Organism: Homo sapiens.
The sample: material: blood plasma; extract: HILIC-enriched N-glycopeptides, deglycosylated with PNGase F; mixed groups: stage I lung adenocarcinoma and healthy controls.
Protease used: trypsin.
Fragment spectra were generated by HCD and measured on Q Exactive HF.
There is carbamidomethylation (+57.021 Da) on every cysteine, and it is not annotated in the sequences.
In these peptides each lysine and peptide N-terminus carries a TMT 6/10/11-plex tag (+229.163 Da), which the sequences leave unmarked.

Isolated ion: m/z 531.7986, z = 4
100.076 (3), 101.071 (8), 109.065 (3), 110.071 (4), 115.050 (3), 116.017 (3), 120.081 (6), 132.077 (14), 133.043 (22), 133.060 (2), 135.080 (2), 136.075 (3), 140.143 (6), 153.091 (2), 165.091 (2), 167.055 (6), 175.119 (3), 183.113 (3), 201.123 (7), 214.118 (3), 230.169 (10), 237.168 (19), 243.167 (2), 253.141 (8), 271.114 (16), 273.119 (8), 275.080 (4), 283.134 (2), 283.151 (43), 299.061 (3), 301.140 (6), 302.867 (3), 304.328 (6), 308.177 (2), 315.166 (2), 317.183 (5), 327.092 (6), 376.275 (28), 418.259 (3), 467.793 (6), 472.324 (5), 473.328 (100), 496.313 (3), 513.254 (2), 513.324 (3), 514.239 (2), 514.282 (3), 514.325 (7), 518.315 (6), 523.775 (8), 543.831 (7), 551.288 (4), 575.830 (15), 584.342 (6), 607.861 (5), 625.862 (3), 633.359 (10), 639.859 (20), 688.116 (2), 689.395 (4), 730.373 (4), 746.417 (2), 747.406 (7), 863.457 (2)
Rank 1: KM[Oxidation]TVTDQVNCPK (prob. 0.99)
Modifications: oxidation on M2
Formula: C82[13C]12H161N20[15N]3O27S2
Calculated monoisotopic mass: 2123.1687 Da
Precursor mass error: -1.6 ppm
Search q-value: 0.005
Observed mass: 2123.165 Da
Explained peaks:
| m/z | ion |
|---|---|
| 376.275 | y(1) +K |
| 473.328 | y(2) +P |
| 237.168 | y(2)^2 |
| 633.359 | y(3) +C |
| 317.183 | y(3)^2 |
| 747.406 | y(4) +N |
| 418.259 | b(3)^2 +KM[Oxidation]T |
| 467.793 | b(4)^2 +V |
| 518.315 | b(5)^2 +T |
| 575.830 | b(6)^2 +D |
| 639.859 | b(7)^2 +Q |
| 689.395 | b(8)^2 +V |
| 746.417 | b(9)^2 +N |
| 730.373 | y(4)-17 |
| 183.113 | int(TV-18) |
| 201.123 | int(TV) |
| 214.118 | int(VN) |
| 275.080 | int(NC) |
| 101.071 | Q immonium |
| 133.043 | C(cam) immonium |
| 230.169 | cleaved tag |